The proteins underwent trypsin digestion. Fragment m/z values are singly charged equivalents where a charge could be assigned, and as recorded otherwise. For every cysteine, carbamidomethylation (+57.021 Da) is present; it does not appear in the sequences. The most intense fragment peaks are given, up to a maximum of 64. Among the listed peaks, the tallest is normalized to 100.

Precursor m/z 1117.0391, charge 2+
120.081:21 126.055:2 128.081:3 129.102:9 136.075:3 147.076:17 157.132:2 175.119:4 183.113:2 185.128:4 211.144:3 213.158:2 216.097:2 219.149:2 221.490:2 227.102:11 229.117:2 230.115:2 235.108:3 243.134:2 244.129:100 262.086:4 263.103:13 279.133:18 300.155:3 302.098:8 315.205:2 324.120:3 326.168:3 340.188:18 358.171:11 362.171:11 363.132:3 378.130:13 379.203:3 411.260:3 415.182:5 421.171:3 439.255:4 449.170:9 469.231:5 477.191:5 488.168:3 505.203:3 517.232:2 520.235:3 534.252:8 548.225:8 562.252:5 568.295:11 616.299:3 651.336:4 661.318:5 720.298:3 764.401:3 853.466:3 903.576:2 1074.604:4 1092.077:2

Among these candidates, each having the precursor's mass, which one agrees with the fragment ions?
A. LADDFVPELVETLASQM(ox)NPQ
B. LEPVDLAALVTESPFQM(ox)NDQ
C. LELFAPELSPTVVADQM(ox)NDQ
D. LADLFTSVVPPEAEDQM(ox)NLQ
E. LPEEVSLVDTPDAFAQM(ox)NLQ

A, that is, LADDFVPELVETLASQM(ox)NPQ.

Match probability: 0.99
Ions assigned: 120.081 is imm(F), 147.076 is y1, 157.132 is a2, 185.128 is b2, 213.158 is LV internal, 216.097 is SQ internal, 227.102 is y2-NH3, 229.117 is VE internal, 235.108 is DF-CO internal, 243.134 is EL internal, 244.129 is y2, 262.086 is M(ox)N internal, 263.103 is DF internal, 300.155 is b3, 302.098 is ADD internal, 340.188 is PEL internal, 358.171 is y3, 362.171 is DFV internal, 363.132 is SQM(ox) internal, 378.130 is DDF internal, 415.182 is b4, 439.255 is VPEL internal, 505.203 is y4, 534.252 is a5, 562.252 is b5, 568.295 is PELVE internal, 661.318 is b6, 720.298 is y6